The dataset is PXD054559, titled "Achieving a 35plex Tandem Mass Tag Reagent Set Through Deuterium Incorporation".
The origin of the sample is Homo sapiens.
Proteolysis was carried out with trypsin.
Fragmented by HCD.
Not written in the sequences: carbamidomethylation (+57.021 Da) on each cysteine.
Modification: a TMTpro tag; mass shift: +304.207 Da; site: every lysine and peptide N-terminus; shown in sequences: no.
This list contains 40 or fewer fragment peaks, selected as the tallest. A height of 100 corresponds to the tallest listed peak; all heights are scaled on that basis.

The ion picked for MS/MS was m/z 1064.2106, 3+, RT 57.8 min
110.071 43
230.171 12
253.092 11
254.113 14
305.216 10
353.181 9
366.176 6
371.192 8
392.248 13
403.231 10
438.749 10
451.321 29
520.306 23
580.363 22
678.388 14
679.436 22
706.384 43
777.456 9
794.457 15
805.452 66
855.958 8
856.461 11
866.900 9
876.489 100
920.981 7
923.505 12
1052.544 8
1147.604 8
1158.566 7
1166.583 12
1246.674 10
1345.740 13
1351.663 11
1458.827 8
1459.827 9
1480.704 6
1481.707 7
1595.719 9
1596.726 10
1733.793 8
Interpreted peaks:
y1 +K: 451.321
y2 +E: 580.363
y3 +V: 679.436
y4 +D: 794.457
y5 +E: 923.505
y6 +E: 1052.544
y7 +N: 1166.583
y9 +GQ: 1351.663
y10 +E: 1480.704
y12²⁺ +HD: 866.900
b1 +S: 392.248
b2 +Q: 520.306
b3 +W: 706.384
b4 +V: 805.452
b5 +A: 876.489
b8 +PSS: 1147.604
b9 +V: 1246.674
b10 +V: 1345.740
b11 +L: 1458.827
b13²⁺ +HD: 855.958
a3: 678.388
a4: 777.456
internal HD: 253.092
internal LHD: 366.176
internal PSSV: 371.192
immonium H: 110.071
cleaved tag: 305.216
b13²⁺ M+1: 856.461
b11 M+1: 1459.827
y10 M+1: 1481.707
Peptide: SQWVAPSSVVLHDEGQNEEDVEK (confident, 99%)
Precursor mass error: +0.8 ppm
Bond coverage: 18 of 22
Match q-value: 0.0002
Protein match: Exosome complex exonuclease RRP44 (DIS3, Q9Y2L1)
Location: 300-322
Protein's organism: Homo sapiens